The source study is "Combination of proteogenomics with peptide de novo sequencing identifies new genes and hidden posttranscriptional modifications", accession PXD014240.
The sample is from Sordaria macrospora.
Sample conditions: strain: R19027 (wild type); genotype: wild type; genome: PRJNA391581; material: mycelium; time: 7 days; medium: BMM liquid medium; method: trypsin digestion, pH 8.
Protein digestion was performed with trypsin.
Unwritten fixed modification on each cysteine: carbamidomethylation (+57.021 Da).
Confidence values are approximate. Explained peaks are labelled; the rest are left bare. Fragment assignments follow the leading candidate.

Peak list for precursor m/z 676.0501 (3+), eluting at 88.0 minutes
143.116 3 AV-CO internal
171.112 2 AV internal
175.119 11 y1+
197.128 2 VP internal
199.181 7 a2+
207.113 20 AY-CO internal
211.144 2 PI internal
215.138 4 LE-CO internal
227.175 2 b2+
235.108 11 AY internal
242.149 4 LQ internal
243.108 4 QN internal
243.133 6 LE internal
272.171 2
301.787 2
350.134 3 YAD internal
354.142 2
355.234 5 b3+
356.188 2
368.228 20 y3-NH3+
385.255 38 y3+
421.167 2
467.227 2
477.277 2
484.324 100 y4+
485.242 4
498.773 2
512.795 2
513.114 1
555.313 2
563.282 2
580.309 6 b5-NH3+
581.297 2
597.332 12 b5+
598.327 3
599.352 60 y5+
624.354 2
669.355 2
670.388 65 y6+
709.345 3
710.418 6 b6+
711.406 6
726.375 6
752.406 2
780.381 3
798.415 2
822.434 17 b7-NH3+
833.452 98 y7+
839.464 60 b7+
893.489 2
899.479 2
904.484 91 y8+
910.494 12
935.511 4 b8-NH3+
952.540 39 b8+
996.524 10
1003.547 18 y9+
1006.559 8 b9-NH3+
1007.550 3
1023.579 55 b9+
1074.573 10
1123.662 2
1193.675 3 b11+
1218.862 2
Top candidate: LLQNQLELAVAYADVPIR
Assignment confidence: 99%
Lower-ranked matches: none close
Chemical formula: C92H152N24O27 | Precursor error: +1.3 ppm | Intensity explained: 89% | Protein: TPR domain protein (SMACR_09518, A0A8S8ZQ85) | Organism: Sordaria macrospora | Residues the ladder does not order: N4-Q5, P16-I17